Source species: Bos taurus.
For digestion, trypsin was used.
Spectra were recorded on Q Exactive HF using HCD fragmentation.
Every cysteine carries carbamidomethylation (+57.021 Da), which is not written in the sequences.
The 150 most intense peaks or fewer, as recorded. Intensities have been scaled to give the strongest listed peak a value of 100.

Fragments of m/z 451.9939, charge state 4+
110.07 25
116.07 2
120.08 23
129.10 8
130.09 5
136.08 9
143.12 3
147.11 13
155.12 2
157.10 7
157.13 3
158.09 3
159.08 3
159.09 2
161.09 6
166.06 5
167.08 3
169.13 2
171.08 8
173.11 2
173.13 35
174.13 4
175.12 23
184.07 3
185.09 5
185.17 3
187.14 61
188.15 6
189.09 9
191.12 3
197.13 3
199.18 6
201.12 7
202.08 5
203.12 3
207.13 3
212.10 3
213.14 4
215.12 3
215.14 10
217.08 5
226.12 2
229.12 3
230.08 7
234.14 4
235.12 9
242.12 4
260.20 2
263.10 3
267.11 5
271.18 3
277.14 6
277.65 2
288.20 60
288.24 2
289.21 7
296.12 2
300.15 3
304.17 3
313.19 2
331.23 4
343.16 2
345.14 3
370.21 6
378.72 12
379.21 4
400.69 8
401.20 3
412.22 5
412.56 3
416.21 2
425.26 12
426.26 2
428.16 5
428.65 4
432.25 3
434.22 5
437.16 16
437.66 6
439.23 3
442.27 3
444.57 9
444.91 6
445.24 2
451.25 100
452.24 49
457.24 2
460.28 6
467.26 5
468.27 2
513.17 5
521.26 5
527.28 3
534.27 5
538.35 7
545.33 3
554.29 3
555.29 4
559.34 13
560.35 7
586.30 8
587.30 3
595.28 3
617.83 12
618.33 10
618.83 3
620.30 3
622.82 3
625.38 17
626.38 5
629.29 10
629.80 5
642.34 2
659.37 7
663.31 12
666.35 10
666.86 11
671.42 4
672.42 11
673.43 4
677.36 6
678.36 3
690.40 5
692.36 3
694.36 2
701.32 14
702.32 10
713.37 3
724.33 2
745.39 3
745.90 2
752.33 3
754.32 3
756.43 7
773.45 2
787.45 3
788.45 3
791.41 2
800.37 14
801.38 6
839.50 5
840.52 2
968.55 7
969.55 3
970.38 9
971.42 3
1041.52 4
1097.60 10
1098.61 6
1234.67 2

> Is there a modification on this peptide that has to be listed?
Modifications to report: none.

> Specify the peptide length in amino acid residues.
16 residues long.

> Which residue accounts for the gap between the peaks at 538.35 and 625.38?
The match is serine (S): gap 87.03, residue mass 87.03.

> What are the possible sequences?
- TLTSAPHEETLSLHIR | 0.99

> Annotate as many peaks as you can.
110.07 (Imm-H), 158.09 (y1-NH3), 175.12 (y1), 187.14 (a2), 188.15 (a2 isotope), 197.13 (b2-H2O), 213.14 (y3++), 215.14 (b2), 271.18 (y2-NH3), 288.20 (y2), 289.21 (y2 isotope), 313.19 (y5++), 412.22 (y10+++), 412.56 (y10+++ isotope), 425.26 (y3), 444.57 (y11+++), 444.91 (y11+++ isotope), 538.35 (y4), 617.83 (y10++), 618.33 (y10++ isotope), 618.83 (y10++ 2nd isotope), 625.38 (y5), 626.38 (y5 isotope), 666.35 (y11++), 666.86 (y11++ isotope), 745.39 (y13++), 839.50 (y7), 968.55 (y8), 969.55 (y8 isotope), 1097.60 (y9), 1098.61 (y9 isotope), 1234.67 (y10)